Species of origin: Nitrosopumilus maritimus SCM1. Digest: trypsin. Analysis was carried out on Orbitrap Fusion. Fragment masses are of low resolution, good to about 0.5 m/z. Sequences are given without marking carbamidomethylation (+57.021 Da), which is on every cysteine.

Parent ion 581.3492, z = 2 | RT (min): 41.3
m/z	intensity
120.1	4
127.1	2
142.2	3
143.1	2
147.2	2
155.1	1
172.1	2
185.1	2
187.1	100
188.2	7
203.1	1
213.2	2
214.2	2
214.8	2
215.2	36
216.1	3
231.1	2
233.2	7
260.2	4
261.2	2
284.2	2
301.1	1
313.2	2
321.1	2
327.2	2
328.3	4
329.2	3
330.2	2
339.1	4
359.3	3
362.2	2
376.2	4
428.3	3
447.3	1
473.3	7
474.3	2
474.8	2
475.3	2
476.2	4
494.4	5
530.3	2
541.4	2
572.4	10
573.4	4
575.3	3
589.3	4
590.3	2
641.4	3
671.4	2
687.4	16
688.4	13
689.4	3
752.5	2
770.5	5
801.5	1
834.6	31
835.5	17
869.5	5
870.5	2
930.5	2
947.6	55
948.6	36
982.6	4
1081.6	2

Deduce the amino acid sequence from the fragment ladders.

The precursor ion (m/z 581.3492, charge 2+) has a neutral mass of 1160.684 Da.

The y series goes from the C-terminus, and its starting value is water plus a proton (19.018):
y1 147.2: +128.2 = K/Q
y2 260.2: +113.0 = L/I
y3 359.3: +99.1 = V
y4 473.3: +114.0 = N
y6 687.4: +214.1 = a gap that fits D + V, or L/I + T (order open)
y7 834.6: +147.2 = F
y8 947.6: +113.0 = L/I
End of the y ladder to MH+: 214.1 = a gap that fits D + V, or L/I + T (order open)

b ions: N-terminus first, starting mass one proton (1.007):
b2 215.2: +214.2 = a gap that fits D + V, or L/I + T (order open)
b3 328.3: +113.1 = L/I
b4 475.3: +147.0 = F
b6 689.4: +214.1 = a gap that fits D + V, or L/I + T (order open)

From these steps alone: [214.2 Da]LF[214.1 Da]NVL(K/Q). I and L are not distinguished.

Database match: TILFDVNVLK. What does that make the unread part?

214.2 Da is TI, whose residues add up to 214.132.
214.1 Da is DV, whose residues add up to 214.095.
Peptide mass: 1160.681 Da (calculated).

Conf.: very strong
Annotated peaks:
a2 187.1
y8 947.6
b2 215.2
y8 M+1 948.6
y7 834.6
y7 M+1 835.5
y6 687.4
y4 473.3
b3 328.3
imm(F) 120.1
y2 260.2
y3 359.3
b6 689.4
b4 475.3
y1 147.2